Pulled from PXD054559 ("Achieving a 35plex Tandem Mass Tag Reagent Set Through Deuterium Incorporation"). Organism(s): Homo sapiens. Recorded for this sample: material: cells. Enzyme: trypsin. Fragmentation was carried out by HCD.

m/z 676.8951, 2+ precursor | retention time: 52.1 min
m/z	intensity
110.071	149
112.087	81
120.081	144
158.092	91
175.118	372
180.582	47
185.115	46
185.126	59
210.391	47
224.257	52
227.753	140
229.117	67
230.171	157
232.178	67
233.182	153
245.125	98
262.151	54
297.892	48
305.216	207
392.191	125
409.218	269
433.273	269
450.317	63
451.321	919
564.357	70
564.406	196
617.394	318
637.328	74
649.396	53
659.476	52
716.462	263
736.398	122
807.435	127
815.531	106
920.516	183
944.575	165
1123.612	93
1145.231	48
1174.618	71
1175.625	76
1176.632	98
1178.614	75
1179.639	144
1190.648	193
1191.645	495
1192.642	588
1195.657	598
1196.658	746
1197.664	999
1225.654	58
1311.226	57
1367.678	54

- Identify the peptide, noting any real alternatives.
    [TMTpro]-QLAVVEFSR [99%]

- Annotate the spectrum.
  Imm-R-17 112.087; Imm-F 120.081; y1-17 158.092; y1 175.118; y2-17 245.125; y2 262.151; tag ion 305.216; y3-17 392.191; y3 409.218; b1 433.273; b3 617.394; y5 637.328; b4 716.462; y6 736.398; y7 807.435; b5 815.531; y8 920.516; b6 944.575